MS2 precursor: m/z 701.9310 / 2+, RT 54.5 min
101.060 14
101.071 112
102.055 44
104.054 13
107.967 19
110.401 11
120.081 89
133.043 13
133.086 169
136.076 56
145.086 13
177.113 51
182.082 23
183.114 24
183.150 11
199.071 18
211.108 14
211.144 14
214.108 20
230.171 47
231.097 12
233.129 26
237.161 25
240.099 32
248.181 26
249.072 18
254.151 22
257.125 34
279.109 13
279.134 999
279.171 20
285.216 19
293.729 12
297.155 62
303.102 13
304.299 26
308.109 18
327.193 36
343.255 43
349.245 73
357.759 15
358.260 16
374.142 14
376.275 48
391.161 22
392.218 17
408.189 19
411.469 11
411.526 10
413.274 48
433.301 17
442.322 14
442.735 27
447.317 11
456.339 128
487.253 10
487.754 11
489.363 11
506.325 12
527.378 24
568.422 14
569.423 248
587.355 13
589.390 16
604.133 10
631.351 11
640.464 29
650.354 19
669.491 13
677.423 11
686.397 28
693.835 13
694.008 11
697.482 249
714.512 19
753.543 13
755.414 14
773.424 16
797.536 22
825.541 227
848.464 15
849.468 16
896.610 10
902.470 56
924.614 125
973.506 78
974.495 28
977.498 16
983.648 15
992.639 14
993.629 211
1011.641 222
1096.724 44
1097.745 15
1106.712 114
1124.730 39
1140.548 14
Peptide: [+229.1629]-LLLQQVSLPY
Confidence: 99%
PTMs: a TMT 6/10/11-plex tag on the N-terminus
Elemental formula: C64[13C]4H112N13[15N]O17
Mass error: +2.9 ppm
Explained intensity: 62%
Backbone bonds with an ion: 9 of 9
Precursor neutral mass: 1401.847 Da
Specificity: one end was not made by the enzyme
Assignments:
- 101.071: imm(Q)
- 136.076: imm(Y)
- 182.082: y1
- 183.150: internal LP-CO
- 211.144: internal LP
- 230.171: whole tag
- 257.125: internal QQ
- 279.134: y2
- 343.255: b1
- 392.218: y3
- 456.339: b2
- 569.423: b3
- 669.491: a4
- 697.482: b4
- 825.541: b5
- 896.610: a6
- 924.614: b6
- 983.648: a7
- 993.629: b7-H2O
- 1011.641: b7
- 1096.724: a8
- 1106.712: b8-H2O
- 1124.730: b8

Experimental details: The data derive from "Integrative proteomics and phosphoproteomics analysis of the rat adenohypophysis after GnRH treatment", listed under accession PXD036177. The biological material was derived from Rattus norvegicus. Sample conditions: material: adenohypophysis; multiplexed conditions: negative control and GnRH (gonadorelin) treated. Proteolysis: trypsin. These are HCD spectra acquired on Q Exactive HF.